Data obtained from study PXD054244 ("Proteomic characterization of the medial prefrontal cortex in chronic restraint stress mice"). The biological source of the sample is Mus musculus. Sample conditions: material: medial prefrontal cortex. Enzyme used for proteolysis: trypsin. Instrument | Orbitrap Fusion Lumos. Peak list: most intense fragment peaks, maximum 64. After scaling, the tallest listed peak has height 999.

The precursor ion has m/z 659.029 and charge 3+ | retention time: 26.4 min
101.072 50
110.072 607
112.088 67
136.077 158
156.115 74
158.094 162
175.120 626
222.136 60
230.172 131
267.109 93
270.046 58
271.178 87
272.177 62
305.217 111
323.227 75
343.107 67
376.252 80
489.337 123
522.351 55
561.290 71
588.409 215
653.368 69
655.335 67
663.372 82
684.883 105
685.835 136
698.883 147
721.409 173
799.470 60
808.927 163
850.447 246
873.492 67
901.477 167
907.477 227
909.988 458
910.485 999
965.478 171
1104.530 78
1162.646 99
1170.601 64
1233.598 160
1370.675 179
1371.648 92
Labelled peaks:
110.072	immonium H
112.088	immonium R-NH3
136.077	immonium Y
158.094	y1-NH3
175.120	y1
267.109	int. HE
271.178	y2-NH3
305.217	whole tag
376.252	b1
489.337	b2
561.290	y10++
588.409	b3
653.368	prec-NH3+++
663.372	b9++
685.835	y12-NH3++
698.883	b10++
721.409	y7
808.927	b12++
850.447	y8
965.478	y9
1104.530	y10-NH3
1233.598	y11-NH3
1370.675	y12-NH3
Peptide call: (+304.21)-ALVHERDEAAYGALR
Probability correct: 99%
Modified residues: a TMTpro tag on the N-terminus | Elemental formula: C80[13C]7H140N24[15N]2O26 | Intensity explained: 57% | Bonds covered: 11 of 14 | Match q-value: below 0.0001 | Protein match: Proteasome activator complex subunit 2 (Psme2, P97372) | Position in protein: 189-203 | Organism: Mus musculus | Stretches of unproven order: H4-E5, Y11-G12, A13-L14